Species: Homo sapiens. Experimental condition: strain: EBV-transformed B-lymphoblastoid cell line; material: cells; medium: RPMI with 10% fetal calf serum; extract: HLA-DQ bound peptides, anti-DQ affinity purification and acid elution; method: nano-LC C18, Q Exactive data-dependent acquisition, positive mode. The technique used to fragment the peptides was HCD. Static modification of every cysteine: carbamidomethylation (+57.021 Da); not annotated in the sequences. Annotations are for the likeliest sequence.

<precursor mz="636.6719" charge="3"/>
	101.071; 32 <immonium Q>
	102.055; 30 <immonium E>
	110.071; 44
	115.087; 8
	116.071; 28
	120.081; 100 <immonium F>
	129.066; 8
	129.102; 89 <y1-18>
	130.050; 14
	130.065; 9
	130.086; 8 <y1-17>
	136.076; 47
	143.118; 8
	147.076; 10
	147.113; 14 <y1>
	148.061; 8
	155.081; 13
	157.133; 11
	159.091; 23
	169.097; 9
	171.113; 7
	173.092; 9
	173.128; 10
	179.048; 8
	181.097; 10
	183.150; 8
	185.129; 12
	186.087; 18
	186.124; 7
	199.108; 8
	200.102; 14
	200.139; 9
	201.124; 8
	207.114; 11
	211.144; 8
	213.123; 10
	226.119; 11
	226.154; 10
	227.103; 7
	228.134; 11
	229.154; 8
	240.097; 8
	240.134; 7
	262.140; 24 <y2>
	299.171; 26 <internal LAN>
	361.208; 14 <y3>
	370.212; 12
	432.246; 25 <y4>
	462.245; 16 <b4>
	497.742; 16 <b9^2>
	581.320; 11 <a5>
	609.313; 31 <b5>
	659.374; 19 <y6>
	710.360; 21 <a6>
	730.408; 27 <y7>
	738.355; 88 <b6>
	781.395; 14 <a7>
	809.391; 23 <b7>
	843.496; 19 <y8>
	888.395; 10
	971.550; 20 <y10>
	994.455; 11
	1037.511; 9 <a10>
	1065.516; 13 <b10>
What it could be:
#1 RFASFEAQGALANIAVDK, probability 0.99
Precursor mass error: +2.0 ppm
Protein match: HLA class II histocompatibility antigen, DR alpha chain (HLA-DRA, P01903)